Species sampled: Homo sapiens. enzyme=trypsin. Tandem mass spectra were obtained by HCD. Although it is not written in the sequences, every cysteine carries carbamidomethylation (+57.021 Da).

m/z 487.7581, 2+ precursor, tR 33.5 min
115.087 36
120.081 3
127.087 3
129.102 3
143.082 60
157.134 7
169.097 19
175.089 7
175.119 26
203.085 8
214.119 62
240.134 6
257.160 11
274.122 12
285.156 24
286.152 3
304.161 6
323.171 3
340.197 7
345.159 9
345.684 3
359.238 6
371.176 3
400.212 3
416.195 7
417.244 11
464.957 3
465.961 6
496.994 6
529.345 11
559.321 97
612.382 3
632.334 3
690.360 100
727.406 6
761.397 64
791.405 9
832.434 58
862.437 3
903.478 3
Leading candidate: AAAAMAALER
P(correct): 99%
Modifications: none
Molecular formula: C40H71N13O13S
Monoisotopic mass: 973.5015 Da
Mass error: +0.2 ppm
Bond coverage: 8 of 9
From protein: Ataxin-7-like protein 2 (ATXN7L2, Q5T6C5)
Location: 7-16
Protein's organism: Homo sapiens
Order not fixed by the main ion series: none
What each peak is: a2 at 115.087 | b2 at 143.082 | internal AM-CO at 175.089 | y1 at 175.119 | internal AM at 203.085 | b3 at 214.119 | a4 at 257.160 | internal AAM at 274.122 | b4 at 285.156 | y2-H2O at 286.152 | y2 at 304.161 | internal AAAM at 345.159 | y6^2+ at 345.684 | b5 at 416.195 | y3 at 417.244 | y5 at 559.321 | y6 at 690.360 | y7 at 761.397 | y8 at 832.434 | y9 at 903.478